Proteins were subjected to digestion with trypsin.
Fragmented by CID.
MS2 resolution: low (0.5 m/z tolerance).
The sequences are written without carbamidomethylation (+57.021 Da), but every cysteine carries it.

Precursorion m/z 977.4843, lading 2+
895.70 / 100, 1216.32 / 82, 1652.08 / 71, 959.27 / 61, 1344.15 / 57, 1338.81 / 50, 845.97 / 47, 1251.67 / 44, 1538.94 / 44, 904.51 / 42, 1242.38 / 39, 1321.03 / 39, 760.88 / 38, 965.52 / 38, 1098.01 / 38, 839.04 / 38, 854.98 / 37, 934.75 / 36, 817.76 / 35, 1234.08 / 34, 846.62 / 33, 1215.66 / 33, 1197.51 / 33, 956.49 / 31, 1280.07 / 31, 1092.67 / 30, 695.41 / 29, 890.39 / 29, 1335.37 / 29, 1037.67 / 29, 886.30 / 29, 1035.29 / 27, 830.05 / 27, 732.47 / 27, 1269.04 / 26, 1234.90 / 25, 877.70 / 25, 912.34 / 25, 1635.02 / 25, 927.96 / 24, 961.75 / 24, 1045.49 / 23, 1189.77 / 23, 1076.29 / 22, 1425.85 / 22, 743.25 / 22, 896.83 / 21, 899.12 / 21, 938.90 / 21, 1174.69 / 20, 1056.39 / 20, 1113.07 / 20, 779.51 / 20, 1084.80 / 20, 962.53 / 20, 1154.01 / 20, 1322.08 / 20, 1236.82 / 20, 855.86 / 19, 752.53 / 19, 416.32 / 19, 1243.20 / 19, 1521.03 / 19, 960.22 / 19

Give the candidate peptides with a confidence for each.
- QLMDEYEKTLSSIIGVQ, probability 99%

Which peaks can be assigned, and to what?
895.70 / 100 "none", 1216.32 / 82 "none", 1652.08 / 71 "b14", 959.27 / 61 "none", 1344.15 / 57 "none", 1338.81 / 50 "b11", 845.97 / 47 "none", 1251.67 / 44 "b10", 1538.94 / 44 "b13", 904.51 / 42 "none", 1242.38 / 39 "none", 1321.03 / 39 "none", 760.88 / 38 "none", 965.52 / 38 "none", 1098.01 / 38 "none", 839.04 / 38 "none", 854.98 / 37 "none", 934.75 / 36 "none", 817.76 / 35 "none", 1234.08 / 34 "none", 846.62 / 33 "none", 1215.66 / 33 "none", 1197.51 / 33 "none", 956.49 / 31 "none", 1280.07 / 31 "none", 1092.67 / 30 "none", 695.41 / 29 "none", 890.39 / 29 "none", 1335.37 / 29 "none", 1037.67 / 29 "b8", 886.30 / 29 "none", 1035.29 / 27 "none", 830.05 / 27 "none", 732.47 / 27 "none", 1269.04 / 26 "none", 1234.90 / 25 "none", 877.70 / 25 "none", 912.34 / 25 "none", 1635.02 / 25 "b14-17", 927.96 / 24 "none", 961.75 / 24 "none", 1045.49 / 23 "none", 1189.77 / 23 "none", 1076.29 / 22 "none", 1425.85 / 22 "b12", 743.25 / 22 "none", 896.83 / 21 "none", 899.12 / 21 "none", 938.90 / 21 "none", 1174.69 / 20 "y11", 1056.39 / 20 "none", 1113.07 / 20 "none", 779.51 / 20 "none", 1084.80 / 20 "none", 962.53 / 20 "none", 1154.01 / 20 "none", 1322.08 / 20 "none", 1236.82 / 20 "none", 855.86 / 19 "none", 752.53 / 19 "a6", 416.32 / 19 "y4", 1243.20 / 19 "none", 1521.03 / 19 "b13-18", 960.22 / 19 "none"

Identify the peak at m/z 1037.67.
The peak at m/z 1037.67 comes from b8, that is, the first 8 residues (QLMDEYEK), charge 1+.

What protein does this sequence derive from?
UTP--glucose-1-phosphate uridylyltransferase (gtaB, Q05852), residues 144 to 160.